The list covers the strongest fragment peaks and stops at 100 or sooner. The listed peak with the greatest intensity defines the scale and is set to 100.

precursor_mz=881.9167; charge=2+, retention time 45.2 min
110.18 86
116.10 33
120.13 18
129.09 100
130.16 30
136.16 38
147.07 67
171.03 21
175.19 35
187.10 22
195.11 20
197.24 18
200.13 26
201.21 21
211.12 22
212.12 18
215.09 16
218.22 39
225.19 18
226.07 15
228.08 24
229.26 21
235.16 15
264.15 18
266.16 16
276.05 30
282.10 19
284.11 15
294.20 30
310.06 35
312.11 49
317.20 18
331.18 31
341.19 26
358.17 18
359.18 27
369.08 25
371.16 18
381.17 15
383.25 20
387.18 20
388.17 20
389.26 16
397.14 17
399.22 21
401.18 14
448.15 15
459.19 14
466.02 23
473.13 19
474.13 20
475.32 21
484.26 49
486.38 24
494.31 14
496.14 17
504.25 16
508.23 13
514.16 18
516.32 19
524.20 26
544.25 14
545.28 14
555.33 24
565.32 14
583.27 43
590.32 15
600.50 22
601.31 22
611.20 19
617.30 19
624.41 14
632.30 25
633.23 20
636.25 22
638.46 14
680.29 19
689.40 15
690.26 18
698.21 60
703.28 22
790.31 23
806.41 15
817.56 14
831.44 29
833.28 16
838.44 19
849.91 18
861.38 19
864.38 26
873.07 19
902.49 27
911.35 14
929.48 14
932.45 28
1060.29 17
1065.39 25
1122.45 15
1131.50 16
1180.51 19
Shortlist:
- SSHGDVDYAQASAE(+14.02)LAK: fairly confident, 90%
Modifications: methylation on E14
Error: +1.1 ppm
Matched intensity: 44%
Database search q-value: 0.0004
Precursor neutral mass: 1761.819 Da
Order not shown by the fragments: A16-K17
Annotation: [(218.22, "y2"), (331.18, "y3"), (474.13, "y4"), (545.28, "y5"), (632.30, "y6"), (703.28, "y7"), (831.44, "y8"), (902.49, "y9"), (1180.51, "y11"), (838.44, "y16(2+)"), (175.19, "b2"), (312.11, "b3"), (369.08, "b4"), (484.26, "b5"), (583.27, "b6"), (698.21, "b7"), (861.38, "b8"), (932.45, "b9"), (1131.50, "b11"), (129.09, "y1-H2O"), (200.13, "y2-H2O"), (294.20, "b3-H2O"), (565.32, "b6-H2O"), (680.29, "b7-H2O"), (284.11, "a3"), (341.19, "a4"), (555.33, "a6"), (147.07, "y1 or a2"), (873.07, "precursor-H2O(2+)"), (110.18, "immonium H"), (136.16, "immonium Y")]

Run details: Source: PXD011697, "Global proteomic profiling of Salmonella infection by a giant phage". Sampled organism(s): Salmonella phage SPN3US. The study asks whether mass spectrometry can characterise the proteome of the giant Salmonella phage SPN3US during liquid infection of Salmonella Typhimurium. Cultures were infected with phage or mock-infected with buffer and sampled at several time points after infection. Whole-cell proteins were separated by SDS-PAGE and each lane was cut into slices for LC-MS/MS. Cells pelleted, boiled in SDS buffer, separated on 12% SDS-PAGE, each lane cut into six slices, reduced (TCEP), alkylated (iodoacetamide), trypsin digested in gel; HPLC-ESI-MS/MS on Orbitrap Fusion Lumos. The protease here was trypsin. The instrument was Orbitrap Fusion Lumos. The fragment scans are low resolution (about ±0.5 m/z).